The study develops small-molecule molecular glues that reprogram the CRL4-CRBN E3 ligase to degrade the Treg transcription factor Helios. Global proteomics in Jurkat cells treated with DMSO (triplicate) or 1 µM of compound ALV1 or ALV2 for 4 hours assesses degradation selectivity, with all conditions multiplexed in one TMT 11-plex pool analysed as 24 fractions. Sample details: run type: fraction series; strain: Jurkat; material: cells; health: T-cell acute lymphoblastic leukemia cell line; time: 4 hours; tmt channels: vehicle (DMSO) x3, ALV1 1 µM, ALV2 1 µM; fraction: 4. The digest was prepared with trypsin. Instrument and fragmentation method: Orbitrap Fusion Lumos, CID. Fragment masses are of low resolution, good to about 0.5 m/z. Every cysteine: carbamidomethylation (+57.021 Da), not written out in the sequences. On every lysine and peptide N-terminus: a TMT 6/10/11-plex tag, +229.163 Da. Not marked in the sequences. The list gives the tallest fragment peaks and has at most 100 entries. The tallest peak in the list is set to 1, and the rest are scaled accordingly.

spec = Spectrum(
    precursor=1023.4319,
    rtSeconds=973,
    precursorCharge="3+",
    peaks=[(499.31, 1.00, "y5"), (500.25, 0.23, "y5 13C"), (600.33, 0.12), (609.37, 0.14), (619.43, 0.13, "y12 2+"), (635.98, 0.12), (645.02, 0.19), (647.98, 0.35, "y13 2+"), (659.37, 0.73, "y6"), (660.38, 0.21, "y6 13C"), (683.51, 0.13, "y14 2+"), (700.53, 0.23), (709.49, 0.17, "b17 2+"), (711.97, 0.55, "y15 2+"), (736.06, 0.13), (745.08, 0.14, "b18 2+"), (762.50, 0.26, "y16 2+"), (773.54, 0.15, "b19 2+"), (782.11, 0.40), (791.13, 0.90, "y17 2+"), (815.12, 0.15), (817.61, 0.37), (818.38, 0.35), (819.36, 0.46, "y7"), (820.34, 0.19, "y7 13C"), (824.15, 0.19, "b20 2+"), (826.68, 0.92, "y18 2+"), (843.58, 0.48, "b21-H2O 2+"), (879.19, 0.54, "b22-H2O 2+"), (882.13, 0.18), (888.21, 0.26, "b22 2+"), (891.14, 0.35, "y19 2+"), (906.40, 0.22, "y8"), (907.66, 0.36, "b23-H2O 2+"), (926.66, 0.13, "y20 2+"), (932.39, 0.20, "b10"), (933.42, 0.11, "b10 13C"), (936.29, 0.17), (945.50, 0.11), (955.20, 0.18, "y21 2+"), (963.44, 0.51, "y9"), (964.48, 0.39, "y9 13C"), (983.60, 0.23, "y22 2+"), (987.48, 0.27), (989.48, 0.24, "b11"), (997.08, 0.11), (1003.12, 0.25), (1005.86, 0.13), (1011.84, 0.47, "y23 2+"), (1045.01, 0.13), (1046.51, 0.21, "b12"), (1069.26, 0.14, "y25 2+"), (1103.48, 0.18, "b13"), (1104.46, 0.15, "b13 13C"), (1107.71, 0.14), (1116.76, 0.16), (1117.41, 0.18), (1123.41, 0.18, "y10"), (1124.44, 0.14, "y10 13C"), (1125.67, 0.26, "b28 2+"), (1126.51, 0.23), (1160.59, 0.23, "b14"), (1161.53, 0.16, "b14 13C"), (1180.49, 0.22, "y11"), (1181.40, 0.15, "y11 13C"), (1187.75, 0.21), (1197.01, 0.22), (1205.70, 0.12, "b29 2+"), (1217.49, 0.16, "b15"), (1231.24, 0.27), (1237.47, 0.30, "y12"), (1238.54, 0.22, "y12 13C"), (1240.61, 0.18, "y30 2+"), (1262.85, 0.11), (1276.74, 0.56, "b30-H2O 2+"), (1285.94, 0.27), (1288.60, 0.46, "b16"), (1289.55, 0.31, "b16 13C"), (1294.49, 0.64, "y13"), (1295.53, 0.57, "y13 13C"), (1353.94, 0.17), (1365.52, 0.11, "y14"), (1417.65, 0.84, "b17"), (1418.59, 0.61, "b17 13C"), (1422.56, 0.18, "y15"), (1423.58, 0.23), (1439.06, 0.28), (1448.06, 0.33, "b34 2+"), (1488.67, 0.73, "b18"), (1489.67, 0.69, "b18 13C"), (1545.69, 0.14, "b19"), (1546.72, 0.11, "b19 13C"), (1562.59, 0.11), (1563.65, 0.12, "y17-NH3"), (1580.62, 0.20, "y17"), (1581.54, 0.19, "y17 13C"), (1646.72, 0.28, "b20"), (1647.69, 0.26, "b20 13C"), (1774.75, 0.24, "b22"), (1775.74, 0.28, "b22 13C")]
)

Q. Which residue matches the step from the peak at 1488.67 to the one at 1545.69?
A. gap=57.02; residue=glycine (G); residue mass=57.02

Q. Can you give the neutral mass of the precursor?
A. Mass (neutral) 3067.274 Da, computed as (m/z − 1.00728) × 3.

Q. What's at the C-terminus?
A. Arginine, written R.

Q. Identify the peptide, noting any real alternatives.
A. STGGGGGDGGGGGGGAEAGTGAGGGCGSCCPGGLR - confident

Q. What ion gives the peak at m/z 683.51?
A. The ion y14 2+ gives the peak at m/z 683.51; it corresponds to the last 14 residues (AGGGCGSCCPGGLR), charge 2+.

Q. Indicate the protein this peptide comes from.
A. Zinc finger protein 282 (ZNF282, Q9UDV7), residues 471 to 505.

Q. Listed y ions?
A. y5, y6, y7, y8, y9, y10, y11, y12, y13, y14, y15, y16, y17, y18, y19, y20, y21, y22, y23, y25 and y30.